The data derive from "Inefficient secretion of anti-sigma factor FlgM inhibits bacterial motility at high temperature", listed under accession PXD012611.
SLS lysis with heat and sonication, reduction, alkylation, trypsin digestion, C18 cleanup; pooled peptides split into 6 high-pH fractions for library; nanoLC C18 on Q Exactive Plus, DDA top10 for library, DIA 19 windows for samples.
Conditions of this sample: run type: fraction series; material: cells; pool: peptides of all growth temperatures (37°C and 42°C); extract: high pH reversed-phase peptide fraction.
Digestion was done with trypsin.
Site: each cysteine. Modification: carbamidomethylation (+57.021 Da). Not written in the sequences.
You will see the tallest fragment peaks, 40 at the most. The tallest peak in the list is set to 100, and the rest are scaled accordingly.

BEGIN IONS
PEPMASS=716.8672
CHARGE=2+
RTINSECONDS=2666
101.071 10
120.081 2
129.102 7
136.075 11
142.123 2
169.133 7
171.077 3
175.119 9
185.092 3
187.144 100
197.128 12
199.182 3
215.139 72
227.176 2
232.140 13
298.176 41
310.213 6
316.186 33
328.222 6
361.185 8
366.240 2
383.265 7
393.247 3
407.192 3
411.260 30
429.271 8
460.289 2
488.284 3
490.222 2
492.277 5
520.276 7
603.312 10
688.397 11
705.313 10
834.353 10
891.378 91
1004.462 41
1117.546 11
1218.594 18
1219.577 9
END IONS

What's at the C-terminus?
R (arginine).

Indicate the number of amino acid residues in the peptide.
The peptide has 13 residues.

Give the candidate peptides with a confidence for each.
TLTLLGENTEEGR
Estimated confidence: 99%

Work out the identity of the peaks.
  187.14 a(2)
  891.38 y(8)
  215.14 b(2)
  1004.46 y(9)
  298.18 b(3)-18
  316.19 b(3)
  411.26 b(4)-18
  1218.59 y(11)
  232.14 y(2)
  197.13 b(2)-18
  1117.55 y(10)
  705.31 y(6)
  834.35 y(7)
  175.12 y(1)
  429.27 b(4)
  361.19 y(3)
  328.22 internal LTL
  310.21 internal LTL-18
  199.18 internal LL-28
  227.18 internal LL
  490.22 y(4)

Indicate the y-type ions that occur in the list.
y1, y2, y3, y4, y6, y7, y8, y9, y10 and y11.

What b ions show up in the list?
b2, b3 and b4.

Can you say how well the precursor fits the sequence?
The mass error is -0.5 ppm, as the calculated m/z is 716.8675.

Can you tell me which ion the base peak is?
m/z 187.144 corresponds to a(2), i.e. the first 2 residues (TL), charge 1+, minus CO.